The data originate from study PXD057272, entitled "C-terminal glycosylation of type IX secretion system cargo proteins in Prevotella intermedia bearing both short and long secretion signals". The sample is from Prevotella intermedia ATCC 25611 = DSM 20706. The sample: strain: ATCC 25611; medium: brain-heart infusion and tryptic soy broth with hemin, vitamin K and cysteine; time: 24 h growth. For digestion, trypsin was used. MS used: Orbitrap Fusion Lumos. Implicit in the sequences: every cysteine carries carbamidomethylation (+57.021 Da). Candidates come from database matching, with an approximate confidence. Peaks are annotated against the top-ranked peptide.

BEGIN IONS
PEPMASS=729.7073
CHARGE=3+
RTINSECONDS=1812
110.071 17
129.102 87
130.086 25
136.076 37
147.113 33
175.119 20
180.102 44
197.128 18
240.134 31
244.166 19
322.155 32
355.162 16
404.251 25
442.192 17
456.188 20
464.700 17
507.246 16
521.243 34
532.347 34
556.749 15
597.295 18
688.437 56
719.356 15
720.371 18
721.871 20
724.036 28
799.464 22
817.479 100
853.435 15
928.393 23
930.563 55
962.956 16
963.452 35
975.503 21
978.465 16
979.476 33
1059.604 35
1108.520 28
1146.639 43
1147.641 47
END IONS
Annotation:
817.479,y8
129.102,y1-H2O
688.437,y7
930.563,y9
1147.641,y11 iso1
1146.639,y11
963.452,b18-NH3(2+) iso1
1059.604,y10
532.347,y5
521.243,b9(2+)
147.113,y1
240.134,b2
724.036,parent-NH3(3+)
130.086,y1-NH3
404.251,y4
928.393,b8
799.464,y8-H2O
456.188,b8-NH3(2+)
597.295,b5
464.700,b8(2+)
355.162,b3
962.956,b18-NH3(2+)
Proposed peptide: [+26.0157]-VNDKNCGNLSEIEGVKGTVK (probable)
Modified residues: an acetaldehyde adduct on the N-terminus; Explained intensity: 67%; Measured neutral mass: 2186.100 Da